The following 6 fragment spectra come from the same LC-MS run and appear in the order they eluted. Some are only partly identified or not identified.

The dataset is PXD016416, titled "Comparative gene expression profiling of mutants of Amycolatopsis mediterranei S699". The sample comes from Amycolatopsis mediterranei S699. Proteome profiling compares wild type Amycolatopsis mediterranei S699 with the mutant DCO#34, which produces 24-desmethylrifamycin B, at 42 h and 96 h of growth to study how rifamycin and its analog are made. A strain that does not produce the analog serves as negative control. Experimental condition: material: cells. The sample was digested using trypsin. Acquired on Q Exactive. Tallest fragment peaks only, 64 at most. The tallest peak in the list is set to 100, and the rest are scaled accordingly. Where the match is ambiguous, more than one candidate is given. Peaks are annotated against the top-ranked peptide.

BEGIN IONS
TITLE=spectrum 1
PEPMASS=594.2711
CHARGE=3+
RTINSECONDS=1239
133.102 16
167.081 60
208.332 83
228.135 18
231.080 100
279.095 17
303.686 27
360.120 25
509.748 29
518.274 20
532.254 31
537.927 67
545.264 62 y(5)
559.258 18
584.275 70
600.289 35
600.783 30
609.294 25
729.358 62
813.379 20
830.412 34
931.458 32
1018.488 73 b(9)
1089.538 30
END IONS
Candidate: MSADMQQLLMSPDASR
Probability: 0.30

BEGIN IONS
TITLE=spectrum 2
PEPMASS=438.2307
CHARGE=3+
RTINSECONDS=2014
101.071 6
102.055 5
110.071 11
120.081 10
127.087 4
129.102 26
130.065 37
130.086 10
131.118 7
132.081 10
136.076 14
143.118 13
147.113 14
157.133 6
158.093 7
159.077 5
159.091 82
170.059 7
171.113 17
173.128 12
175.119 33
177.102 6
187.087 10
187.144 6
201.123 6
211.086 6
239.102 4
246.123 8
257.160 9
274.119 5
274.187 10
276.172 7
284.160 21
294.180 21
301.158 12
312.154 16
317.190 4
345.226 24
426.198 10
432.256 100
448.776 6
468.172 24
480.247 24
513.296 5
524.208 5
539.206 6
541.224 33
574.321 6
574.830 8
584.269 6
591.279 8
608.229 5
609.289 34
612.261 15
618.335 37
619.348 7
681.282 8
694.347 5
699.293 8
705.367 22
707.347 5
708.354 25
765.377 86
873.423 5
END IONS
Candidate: none found

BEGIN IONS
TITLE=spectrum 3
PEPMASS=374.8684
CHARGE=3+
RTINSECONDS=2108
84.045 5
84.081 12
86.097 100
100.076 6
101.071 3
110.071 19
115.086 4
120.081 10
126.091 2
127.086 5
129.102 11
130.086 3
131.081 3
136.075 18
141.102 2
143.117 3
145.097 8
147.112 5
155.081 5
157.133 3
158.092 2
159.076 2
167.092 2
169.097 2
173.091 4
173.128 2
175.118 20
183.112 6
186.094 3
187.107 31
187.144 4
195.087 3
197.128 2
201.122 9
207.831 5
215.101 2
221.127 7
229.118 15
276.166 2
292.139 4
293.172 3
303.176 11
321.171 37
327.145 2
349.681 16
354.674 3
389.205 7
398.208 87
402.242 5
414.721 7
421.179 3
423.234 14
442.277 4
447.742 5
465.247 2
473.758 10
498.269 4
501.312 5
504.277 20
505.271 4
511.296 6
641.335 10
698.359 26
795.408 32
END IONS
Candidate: unassigned

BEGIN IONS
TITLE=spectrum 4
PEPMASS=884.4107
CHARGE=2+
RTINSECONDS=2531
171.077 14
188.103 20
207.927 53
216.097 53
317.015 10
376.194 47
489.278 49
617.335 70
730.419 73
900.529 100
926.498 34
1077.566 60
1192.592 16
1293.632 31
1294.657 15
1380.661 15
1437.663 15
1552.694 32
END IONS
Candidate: unidentified

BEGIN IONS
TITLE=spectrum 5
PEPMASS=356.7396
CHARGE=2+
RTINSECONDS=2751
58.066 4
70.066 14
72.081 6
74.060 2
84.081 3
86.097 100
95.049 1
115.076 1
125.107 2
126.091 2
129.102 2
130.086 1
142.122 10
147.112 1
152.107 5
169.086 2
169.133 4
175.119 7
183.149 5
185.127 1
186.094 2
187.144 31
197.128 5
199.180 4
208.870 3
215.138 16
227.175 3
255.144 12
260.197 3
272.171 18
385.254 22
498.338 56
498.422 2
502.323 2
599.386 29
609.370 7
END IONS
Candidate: unidentified

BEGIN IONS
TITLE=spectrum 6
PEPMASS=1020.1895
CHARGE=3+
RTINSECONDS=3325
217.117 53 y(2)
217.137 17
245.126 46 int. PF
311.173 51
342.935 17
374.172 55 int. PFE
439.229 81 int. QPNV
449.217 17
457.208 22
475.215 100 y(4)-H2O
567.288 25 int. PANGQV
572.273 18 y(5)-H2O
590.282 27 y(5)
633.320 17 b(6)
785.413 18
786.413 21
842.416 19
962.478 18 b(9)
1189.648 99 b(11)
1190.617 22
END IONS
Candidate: AVADYLTDLKVPANGQVFQPNVQPFETP
Probability: 0.60